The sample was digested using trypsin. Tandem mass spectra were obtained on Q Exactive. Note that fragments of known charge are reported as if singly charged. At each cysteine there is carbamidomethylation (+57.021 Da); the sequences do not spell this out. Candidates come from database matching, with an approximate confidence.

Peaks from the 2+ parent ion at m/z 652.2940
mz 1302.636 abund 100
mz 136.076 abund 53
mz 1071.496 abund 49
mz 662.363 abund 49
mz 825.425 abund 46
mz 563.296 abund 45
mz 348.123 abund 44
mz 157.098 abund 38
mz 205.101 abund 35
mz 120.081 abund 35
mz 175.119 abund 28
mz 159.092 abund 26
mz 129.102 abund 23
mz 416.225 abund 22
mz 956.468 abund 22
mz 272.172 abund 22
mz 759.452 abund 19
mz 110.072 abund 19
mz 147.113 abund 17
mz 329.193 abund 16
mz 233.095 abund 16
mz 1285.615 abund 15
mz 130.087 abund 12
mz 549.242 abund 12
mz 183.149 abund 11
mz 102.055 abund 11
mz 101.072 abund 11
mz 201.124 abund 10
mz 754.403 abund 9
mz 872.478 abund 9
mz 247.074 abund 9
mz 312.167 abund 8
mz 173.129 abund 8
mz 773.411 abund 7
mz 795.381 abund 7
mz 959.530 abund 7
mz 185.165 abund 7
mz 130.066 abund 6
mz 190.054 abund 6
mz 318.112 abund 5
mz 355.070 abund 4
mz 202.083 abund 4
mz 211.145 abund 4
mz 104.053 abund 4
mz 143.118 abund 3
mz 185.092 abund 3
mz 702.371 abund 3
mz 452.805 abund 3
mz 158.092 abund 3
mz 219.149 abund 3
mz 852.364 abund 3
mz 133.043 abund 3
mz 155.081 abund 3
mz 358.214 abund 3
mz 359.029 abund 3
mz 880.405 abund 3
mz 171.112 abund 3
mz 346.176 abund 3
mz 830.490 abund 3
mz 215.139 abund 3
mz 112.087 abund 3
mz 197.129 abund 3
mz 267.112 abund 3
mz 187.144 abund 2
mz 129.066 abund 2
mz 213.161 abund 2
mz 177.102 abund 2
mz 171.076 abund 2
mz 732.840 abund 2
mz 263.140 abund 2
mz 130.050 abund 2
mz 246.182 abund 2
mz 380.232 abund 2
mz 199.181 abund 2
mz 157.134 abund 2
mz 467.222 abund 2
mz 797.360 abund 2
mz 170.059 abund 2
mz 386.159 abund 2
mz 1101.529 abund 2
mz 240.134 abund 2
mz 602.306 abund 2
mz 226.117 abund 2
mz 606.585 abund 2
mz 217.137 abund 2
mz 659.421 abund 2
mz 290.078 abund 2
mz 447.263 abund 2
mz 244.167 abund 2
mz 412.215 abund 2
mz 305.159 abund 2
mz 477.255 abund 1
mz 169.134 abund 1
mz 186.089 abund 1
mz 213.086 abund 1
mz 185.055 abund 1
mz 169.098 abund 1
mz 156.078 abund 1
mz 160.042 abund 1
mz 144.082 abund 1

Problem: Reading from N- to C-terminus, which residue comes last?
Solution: R (arginine).

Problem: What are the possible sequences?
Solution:
1. TMDMYVFSPGR [very strong, 99%]

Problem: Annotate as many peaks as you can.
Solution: imm M = 104.053, imm R-NH3 = 112.087, imm F = 120.081, imm Y = 136.076, internal PG = 155.081, internal SP-CO = 157.098, y1-NH3+ = 158.092, y1+ = 175.119, internal SP = 185.092, a2+ = 205.101, b2+ = 233.095, internal MD = 247.074, internal YV = 263.140, y3-NH3+ = 312.167, y3+ = 329.193, b3+ = 348.123, y4+ = 416.225, y5+ = 563.296, y6+ = 662.363, y7+ = 825.425, y8+ = 956.468, y9+ = 1071.496

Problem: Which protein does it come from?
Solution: Fatty acyl CoA synthetase, putative (Tb10.70.4200, Q38BS1), residues 110 to 120.